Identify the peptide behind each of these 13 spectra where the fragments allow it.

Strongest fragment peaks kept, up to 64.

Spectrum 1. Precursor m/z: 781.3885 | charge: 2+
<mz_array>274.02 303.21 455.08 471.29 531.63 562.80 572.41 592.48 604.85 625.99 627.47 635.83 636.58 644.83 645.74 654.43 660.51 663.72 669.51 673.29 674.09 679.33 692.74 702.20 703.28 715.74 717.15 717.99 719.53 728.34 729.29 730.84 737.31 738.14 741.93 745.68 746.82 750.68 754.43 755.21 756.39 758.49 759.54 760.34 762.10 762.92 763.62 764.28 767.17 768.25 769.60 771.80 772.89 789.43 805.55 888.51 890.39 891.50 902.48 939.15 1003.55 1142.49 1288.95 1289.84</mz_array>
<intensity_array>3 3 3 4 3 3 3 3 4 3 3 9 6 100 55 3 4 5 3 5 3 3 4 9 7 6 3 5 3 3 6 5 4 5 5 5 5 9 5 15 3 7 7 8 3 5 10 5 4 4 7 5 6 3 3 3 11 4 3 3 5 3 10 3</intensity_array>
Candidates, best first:
- (+57.02)-TDPSTLTEEEVRK 50%
- TD(+57.02)PSTLTEEEVRK 25%
Observed mass: 1560.762 Da
Ion assignments (top candidate):
y11++	644.83
b7-H2O+	755.21
y7+	890.39
y11+	1288.95
y11-H2O++	635.83
y12++	702.20
y8+	1003.55
y7+ iso1	891.50
y5+	660.51
b8+	902.48
y2+	303.21
b7-H2O+ iso1	756.39
y6+	789.43
b2+	274.02
y11+ iso1	1289.84
b10-H2O+	1142.49

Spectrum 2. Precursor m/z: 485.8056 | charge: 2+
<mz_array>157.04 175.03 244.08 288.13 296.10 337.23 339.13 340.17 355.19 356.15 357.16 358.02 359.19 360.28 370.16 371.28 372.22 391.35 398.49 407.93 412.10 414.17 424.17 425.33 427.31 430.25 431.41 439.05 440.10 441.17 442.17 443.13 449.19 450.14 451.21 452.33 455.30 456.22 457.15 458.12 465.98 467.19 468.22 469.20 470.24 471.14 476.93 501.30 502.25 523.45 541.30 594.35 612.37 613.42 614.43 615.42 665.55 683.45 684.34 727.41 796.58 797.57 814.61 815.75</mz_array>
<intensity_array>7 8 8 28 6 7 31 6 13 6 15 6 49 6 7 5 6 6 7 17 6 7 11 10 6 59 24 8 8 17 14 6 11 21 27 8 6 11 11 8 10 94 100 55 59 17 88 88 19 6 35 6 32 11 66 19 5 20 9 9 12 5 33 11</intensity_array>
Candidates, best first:
- Q(+0.98)VKLVNIR 70%
- QVKLVN(+0.98)IR 25%
Observed mass: 969.597 Da
Ion assignments (top candidate):
y4+	501.30
parent-H2O++	476.93
y5+	614.43
b4+	470.24
b3-H2O+	339.13
y2+	288.13
b6+	683.45
y4+ iso1	502.25
y5+ iso1	615.42
b4+ iso1	471.14
b3+	357.16
b7+	796.58
b6+ iso1	684.34
y1+	175.03
y1-H2O+	157.04
b7+ iso1	797.57

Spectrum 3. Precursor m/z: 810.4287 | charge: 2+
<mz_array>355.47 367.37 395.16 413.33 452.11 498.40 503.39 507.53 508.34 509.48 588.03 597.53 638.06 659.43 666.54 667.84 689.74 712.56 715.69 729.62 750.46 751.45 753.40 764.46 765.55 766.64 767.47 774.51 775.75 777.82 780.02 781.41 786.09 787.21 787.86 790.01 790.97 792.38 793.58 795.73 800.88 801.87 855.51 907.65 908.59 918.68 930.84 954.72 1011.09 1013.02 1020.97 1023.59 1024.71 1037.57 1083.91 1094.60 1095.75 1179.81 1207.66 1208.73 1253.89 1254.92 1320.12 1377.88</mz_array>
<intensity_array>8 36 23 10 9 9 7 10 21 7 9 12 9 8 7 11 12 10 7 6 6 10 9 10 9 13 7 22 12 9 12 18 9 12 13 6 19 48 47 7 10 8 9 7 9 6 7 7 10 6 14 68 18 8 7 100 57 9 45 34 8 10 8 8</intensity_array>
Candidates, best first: none found
Observed mass: 1618.843 Da

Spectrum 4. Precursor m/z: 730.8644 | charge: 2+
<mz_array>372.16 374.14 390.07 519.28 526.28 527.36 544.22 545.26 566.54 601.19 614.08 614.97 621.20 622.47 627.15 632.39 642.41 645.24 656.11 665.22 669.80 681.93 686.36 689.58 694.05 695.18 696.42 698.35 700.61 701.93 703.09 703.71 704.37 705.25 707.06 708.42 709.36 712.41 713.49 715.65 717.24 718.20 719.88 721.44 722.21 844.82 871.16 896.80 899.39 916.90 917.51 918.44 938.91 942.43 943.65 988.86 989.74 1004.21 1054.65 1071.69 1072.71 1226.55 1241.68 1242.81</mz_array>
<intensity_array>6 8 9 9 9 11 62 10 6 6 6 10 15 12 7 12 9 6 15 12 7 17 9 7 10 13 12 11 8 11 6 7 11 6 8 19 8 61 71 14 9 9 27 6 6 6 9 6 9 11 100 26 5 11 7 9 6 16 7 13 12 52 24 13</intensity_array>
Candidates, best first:
- TQSNLPTSLEGLSN 90%
PTMs: none | Calculated monoisotopic mass: 1459.7155 Da | Precursor mass error: -0.8 ppm | Share of listed intensity explained: 35% | Protein match: Protein flightless-1 homolog (Flii, Q9JJ28) | Residues: 211-224 | Organism: Mus musculus | Observed mass: 1459.714 Da
Ion assignments:
y9+	917.51
b5+	544.22
y9+ iso1	918.44
b12+	1241.68
b12+ iso1	1242.81
b10+	1071.69
y6+	632.39
b9+	942.43
b5-NH3+	527.36
b5+ iso1	545.26
y4+	390.07
y5+	519.28
y9-H2O+	899.39
b5-H2O+	526.28
b10-NH3+	1054.65
y4-H2O+	372.16

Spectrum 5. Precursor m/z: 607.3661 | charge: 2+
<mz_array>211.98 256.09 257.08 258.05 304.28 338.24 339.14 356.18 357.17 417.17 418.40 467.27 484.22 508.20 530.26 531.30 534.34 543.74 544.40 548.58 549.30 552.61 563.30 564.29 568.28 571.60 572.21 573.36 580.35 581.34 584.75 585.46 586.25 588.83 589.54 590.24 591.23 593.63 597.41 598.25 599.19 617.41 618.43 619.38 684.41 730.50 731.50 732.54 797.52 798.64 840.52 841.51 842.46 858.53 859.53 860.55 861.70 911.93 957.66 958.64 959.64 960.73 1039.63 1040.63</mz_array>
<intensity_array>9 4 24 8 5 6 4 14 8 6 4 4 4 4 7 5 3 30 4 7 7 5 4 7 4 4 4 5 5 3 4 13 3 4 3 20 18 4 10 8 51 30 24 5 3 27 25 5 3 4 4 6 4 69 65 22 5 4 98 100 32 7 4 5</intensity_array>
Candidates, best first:
- (+57.02)-AKVQLSLLER 60%
- AK(+57.02)VQLSLLER 10%
Observed mass: 1212.718 Da
Ion assignments (top candidate):
y8+	957.66
y7+	858.53
y5+	617.41
y9++	543.74
y6+	730.50
b2+	257.08
b3+	356.18
b5+	597.41
y4+	530.26
b3-H2O+	338.24
y3+	417.17
y7-NH3+	841.51
b5-NH3+	580.35
y2+	304.28
y7-H2O+	840.52
b4+	484.22
y7-NH3+ iso1	842.46
b9+	1039.63
b4-NH3+	467.27
b7+	797.52
b6+	684.41

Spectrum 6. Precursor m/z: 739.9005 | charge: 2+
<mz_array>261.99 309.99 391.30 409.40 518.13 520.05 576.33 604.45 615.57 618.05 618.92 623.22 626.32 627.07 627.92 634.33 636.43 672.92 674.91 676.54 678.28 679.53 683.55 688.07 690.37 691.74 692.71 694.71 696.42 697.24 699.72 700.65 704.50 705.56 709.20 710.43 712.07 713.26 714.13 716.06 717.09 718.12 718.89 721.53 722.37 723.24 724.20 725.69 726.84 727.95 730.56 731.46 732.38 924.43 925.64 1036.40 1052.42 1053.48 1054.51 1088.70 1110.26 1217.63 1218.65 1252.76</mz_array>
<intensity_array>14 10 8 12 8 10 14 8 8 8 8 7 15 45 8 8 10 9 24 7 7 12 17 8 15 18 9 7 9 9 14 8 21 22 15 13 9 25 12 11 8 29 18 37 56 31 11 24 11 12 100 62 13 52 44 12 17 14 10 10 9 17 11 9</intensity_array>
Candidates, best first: none found
Observed mass: 1477.786 Da

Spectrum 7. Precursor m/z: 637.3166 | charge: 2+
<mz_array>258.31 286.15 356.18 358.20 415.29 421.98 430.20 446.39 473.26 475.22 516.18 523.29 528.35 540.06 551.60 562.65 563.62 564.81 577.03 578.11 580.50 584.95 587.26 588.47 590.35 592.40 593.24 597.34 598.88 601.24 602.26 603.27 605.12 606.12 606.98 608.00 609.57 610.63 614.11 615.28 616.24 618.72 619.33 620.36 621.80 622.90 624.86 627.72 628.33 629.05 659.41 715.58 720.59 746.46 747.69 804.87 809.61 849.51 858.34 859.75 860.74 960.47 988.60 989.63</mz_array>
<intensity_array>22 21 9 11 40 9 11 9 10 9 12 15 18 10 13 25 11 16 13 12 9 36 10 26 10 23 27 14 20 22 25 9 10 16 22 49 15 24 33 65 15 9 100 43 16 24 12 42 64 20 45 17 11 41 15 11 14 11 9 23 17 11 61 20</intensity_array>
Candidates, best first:
- (+57.02)-DIELSPEAQSK 55%
- D(+57.02)IELSPEAQSK 30%
Protein match: Monofunctional C1-tetrahydrofolate synthase, mitochondrial (Mthfd1l, Q3V3R1) | Residues: 880-890 | Organism: Mus musculus | Observed mass: 1272.619 Da
Ion assignments (top candidate):
b5+	615.28
parent-H2O++	628.33
y9+	988.60
y6+	659.41
y7+	746.46
b3+	415.29
a2+	258.31
b2+	286.15
y9+ iso1	989.63
b4+	528.35
b5+ iso1	616.24
b5-H2O+	597.34
y10++	551.60

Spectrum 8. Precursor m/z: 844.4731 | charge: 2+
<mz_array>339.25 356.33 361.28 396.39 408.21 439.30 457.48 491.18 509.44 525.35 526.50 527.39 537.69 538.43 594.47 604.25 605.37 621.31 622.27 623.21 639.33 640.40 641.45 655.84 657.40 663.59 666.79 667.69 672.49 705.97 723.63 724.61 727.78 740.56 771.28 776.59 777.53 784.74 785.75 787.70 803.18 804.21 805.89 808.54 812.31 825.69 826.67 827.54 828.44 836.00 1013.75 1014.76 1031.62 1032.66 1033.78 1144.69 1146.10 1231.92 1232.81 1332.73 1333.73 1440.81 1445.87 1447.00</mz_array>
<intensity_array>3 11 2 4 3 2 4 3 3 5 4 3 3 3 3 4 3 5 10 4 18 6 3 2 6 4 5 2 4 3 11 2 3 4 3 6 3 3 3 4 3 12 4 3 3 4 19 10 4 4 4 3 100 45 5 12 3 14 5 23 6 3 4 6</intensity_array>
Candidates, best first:
- NQLTSLPSAIC(+71.04)KLTK 70%
Observed mass: 1686.932 Da
Ion assignments:
y9+	1031.62
y9+ iso1	1032.66
y12+	1332.73
b6-H2O+	639.33
y11+	1231.92
y10+	1144.69
b3+	356.33
y13++	723.63
y12+ iso1	1333.73
b6+	657.40
y6+	776.59
y11+ iso1	1232.81
y9-H2O+	1013.75
y5+	663.59
y13+	1445.87
b4+	457.48
b13+	1440.81
b3-NH3+	339.25
y9-H2O+ iso1	1014.76
y6+ iso1	777.53
b4-H2O+	439.30
y3+	361.28

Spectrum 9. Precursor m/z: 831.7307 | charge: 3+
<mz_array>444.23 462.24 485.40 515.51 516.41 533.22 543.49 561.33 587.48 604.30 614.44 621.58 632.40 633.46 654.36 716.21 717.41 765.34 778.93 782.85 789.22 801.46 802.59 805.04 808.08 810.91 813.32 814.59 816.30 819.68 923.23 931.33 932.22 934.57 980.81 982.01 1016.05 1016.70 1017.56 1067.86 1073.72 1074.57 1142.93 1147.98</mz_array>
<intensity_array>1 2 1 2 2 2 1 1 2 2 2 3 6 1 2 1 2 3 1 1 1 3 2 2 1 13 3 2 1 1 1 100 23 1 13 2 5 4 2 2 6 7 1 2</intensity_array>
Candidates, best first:
- AGAFDAVPC(+57.02)YHWSAGGKGSVDLAR via the M+1 peak 90%
PTMs: carbamidomethylation on C9 | Calculated monoisotopic mass: 2491.1703 Da | Share of listed intensity explained: 57% | Protein match: Monofunctional C1-tetrahydrofolate synthase, mitochondrial (Mthfd1l, Q3V3R1) | Residues: 819-842 | Organism: Mus musculus | Observed mass: 2492.170 Da (M+1 peak)
Ion assignments:
y17++	931.33
y18++	980.81
y20++	1073.72
b7+	632.40
y19++	1016.05
y21+++	765.34
a7+	604.30
b7+ iso1	633.46

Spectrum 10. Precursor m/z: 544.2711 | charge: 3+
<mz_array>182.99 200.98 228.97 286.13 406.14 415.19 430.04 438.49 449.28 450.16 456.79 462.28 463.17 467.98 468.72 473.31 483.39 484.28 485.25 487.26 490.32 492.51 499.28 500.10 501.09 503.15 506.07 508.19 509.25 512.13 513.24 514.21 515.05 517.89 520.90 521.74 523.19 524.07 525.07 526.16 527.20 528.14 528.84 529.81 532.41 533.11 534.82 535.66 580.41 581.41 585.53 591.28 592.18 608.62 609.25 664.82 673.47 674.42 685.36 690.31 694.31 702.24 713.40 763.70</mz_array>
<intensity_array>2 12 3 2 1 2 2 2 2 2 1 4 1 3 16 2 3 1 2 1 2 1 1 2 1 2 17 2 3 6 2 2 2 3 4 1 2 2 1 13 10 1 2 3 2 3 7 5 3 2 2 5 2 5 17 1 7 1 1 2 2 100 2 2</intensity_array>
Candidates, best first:
- DLGEGHFGKVELC(+71.04)R 70%
Observed mass: 1629.791 Da
Ion assignments:
y12++	702.24
y13+++	506.07
b6+	609.25
y12+++	468.72
a2+	200.98
y11++	673.47
y3+	462.28
b10++	520.90
b2+	228.97
y9++	580.41
y5+	690.31
y3+ iso1	463.17

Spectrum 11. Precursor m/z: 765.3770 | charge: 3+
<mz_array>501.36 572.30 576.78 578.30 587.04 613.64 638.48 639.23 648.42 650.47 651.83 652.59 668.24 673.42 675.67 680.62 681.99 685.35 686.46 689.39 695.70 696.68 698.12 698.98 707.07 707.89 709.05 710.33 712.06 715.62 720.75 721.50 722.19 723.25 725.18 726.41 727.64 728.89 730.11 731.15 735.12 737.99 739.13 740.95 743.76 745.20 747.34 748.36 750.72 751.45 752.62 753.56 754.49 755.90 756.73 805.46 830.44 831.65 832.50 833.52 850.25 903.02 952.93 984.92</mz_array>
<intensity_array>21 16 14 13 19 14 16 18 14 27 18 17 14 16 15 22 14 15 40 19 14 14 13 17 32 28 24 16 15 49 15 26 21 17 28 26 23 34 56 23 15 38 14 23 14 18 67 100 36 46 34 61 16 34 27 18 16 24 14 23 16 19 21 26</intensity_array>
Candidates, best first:
- SGKAEC(+57.02)SLC(+57.02)IQTQDTLPASVK via the M+1 peak 40%
Observed mass: 2293.109 Da (M+1 peak)
Ion assignments:
y7+	715.62
b8+	833.52
y5+	501.36
y8+	830.44

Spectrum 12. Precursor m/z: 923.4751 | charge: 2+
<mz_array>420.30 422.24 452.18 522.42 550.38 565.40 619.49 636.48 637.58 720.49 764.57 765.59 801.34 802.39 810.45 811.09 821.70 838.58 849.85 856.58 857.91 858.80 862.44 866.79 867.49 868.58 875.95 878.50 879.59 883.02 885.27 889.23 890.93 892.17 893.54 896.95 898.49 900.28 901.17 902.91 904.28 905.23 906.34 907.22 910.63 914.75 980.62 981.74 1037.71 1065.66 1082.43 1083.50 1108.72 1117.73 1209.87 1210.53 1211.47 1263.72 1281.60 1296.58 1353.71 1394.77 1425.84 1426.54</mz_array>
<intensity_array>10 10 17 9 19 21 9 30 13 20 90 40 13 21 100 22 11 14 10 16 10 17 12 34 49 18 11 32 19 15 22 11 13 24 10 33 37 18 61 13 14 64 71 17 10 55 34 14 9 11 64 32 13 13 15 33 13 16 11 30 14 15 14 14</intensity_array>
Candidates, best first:
- ILH(+57.02)ESTQTDKALYNR 65%
- (+57.02)-ILHESTQTDKALYNR 5%
Observed mass: 1844.936 Da
Ion assignments (top candidate):
y13++	810.45
y6+	764.57
b9+	1082.43
parent-H2O++	914.75
y6+ iso1	765.59
y8+	980.62
b10+	1210.53
b9+ iso1	1083.50
y5+	636.48
y11+	1296.58
y4+	565.40
b6-H2O+	720.49
b4+	550.38
y3+	452.18
b11-H2O+	1263.72
y10+	1209.87
b12+	1394.77
y12+	1425.84
y8+ iso1	981.74
b10+ iso1	1211.47
y9+	1108.72
y7-NH3+	862.44
b11+	1281.60
b9-NH3+	1065.66
b5-H2O+ or y5-NH3+	619.49
a4+	522.42

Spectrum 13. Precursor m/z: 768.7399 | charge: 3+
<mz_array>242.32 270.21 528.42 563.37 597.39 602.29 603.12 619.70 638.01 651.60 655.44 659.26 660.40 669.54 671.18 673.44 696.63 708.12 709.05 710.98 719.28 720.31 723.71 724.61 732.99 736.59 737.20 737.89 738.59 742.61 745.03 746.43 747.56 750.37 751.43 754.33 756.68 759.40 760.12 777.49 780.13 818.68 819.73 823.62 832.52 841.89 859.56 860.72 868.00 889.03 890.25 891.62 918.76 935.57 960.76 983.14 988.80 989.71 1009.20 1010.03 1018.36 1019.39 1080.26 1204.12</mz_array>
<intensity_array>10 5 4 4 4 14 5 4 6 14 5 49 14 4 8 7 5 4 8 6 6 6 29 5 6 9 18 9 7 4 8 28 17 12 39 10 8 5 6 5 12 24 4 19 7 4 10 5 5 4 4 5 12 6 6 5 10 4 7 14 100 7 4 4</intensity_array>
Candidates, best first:
- (+57.02)-VIAQTVYGAKDIELSPEAQSK 65%
Observed mass: 2303.198 Da
Ion assignments:
y19++	1018.36
y6+ or b12++	659.26
b13++	723.71
y7+	746.43
y15++	818.68
b15++	823.62
y14++	737.20
y7+ iso1	747.56
b11++	602.29
y17++	918.76
b14++	780.13
a2+	242.32
y9+	988.80
y8+	859.56
b7+	832.52
b9+	960.76
y16++	868.00
b2+	270.21
y8+ iso1	860.72
y9+ iso1	989.71
b6+	669.54

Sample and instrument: Organism(s): Mus musculus. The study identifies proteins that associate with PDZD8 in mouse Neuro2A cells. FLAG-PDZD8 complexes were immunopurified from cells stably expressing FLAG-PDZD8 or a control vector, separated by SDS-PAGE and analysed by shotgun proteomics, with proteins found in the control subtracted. The enzyme used for digestion was trypsin. Spectrometer: LTQ Orbitrap. Fragment tolerance: 0.5 m/z.